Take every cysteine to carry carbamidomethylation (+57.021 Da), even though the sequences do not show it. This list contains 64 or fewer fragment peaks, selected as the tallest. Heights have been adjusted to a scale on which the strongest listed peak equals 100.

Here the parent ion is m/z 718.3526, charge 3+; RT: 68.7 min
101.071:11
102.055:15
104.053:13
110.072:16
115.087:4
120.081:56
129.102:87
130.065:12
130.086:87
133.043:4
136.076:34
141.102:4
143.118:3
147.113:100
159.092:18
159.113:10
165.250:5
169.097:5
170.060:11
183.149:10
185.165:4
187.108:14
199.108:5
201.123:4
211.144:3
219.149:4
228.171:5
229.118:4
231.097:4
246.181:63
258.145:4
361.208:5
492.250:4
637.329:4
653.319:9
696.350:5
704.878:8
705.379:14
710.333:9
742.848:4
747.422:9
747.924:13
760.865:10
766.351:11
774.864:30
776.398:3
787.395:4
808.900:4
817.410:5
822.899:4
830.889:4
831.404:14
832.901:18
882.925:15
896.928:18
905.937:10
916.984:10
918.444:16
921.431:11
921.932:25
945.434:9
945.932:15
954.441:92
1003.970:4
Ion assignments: 147.11 y1 | 246.18 y2 | 361.21 y3 | 492.25 y4 | 776.40 y12^2+ | 637.33 y15^3+ | 774.86 b12^2+ | 831.40 b13^2+ | 896.93 b14^2+ | 954.44 b15^2+ | 1003.97 b16^2+ | 129.10 y1-H2O | 130.09 y1-NH3 | 228.17 y2-H2O | 766.35 b12-NH3^2+ | 822.90 b13-NH3^2+ | 945.43 b15-H2O^2+ | 945.93 b15-NH3^2+ | 101.07 a1 | 102.06 Imm-E | 104.05 Imm-M | 136.08 Imm-Y
Rank 1: QDMARQLREYQELMN[+0.9840]VK 0.90
Mods: deamidation on N15 | Matched intensity: 61% | Cleavages seen: 7 of 16 | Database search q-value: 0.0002

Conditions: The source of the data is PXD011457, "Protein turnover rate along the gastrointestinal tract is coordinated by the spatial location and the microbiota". Derived from Mus musculus. The study measures protein turnover and expression of intestinal epithelial cell proteins in mice by in vivo stable isotope labelling over time. Five intestinal segments are compared, and germ-free mice are compared with conventionally raised mice. Sample conditions: fraction: SAX fraction pH 3. Cleaved with trypsin. Frag. method: HCD.